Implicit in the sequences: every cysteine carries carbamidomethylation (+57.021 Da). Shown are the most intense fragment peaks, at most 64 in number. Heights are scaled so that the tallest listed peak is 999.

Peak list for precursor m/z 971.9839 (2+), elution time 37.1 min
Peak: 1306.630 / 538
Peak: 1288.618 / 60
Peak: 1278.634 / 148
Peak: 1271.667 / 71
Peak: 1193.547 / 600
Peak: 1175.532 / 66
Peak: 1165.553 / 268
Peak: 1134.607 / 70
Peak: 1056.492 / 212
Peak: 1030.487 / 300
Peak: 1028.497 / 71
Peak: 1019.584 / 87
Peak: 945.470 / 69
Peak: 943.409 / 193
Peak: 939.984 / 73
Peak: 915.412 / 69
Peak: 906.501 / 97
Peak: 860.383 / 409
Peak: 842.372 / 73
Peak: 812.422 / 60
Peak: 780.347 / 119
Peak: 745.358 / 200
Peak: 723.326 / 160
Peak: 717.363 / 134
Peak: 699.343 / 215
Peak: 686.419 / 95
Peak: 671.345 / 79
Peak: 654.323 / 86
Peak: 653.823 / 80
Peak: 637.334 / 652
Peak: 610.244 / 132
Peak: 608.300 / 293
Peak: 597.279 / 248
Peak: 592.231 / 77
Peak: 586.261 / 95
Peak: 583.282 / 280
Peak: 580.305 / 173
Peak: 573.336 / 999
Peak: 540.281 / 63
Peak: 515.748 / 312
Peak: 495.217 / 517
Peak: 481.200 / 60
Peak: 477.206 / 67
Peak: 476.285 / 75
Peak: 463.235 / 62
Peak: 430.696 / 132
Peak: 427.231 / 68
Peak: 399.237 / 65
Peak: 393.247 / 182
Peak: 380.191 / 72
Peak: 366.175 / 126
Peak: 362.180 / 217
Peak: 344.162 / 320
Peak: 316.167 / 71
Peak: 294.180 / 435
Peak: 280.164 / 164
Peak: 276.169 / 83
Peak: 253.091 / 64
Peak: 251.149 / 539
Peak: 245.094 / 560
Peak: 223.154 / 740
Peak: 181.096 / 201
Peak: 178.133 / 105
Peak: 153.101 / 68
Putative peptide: HIEDLHDLGYIPM[+15.9949]VFK
Reliability: 0.99
Modified residues: oxidation on M13 | Error: -6.5 ppm | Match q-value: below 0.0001 | From protein: Nicotinamide phosphoribosyltransferase (Fjoh_0745, A5FLZ1) | Protein positions: 92-107 | Protein's organism: Flavobacterium johnsoniae | Measured neutral mass: 1941.953 Da | Residues the ladder does not order: H1-I2, L8-G9, F15-K16
Annotated peaks:
223.154 → a2+
245.094 → internal-PM[+15.9949]
251.149 → b2+
253.091 → internal-HD
276.169 → y2-H2O+
294.180 → y2+
344.162 → internal-PM[+15.9949]V
362.180 → b3-H2O+
366.175 → internal-DLH
380.191 → b3+
393.247 → y3+
476.285 → y4-CH4SO+
477.206 → b4-H2O+
481.200 → internal-DLHD
495.217 → b4+
515.748 → b9++
540.281 → y4+
573.336 → y5-CH4SO+
580.305 → a5+
597.279 → b10++
608.300 → b5+
637.334 → y5+
653.823 → b11++
654.323 → b11++ M+1
686.419 → y6-CH4SO+
717.363 → a6+
745.358 → b6+
842.372 → b7-H2O+
860.383 → b7+
906.501 → y8-CH4SO+
939.984 → precursor-CH4SO++
1019.584 → y9-CH4SO+
1030.487 → b9+
1134.607 → y10-CH4SO+
1165.553 → a10+
1175.532 → b10-H2O+
1193.547 → b10+
1271.667 → y11-CH4SO+
1278.634 → a11+
1288.618 → b11-H2O+
1306.630 → b11+

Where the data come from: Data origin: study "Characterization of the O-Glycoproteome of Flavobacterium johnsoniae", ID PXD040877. The sample comes from Flavobacterium johnsoniae UW101. Experimental condition: strain: UW101; material: soluble fraction; extract: SDS-PAGE gel bands, trypsin digest. Proteins were proteolysed with trypsin. What were the spectra measured on? Orbitrap Fusion Lumos.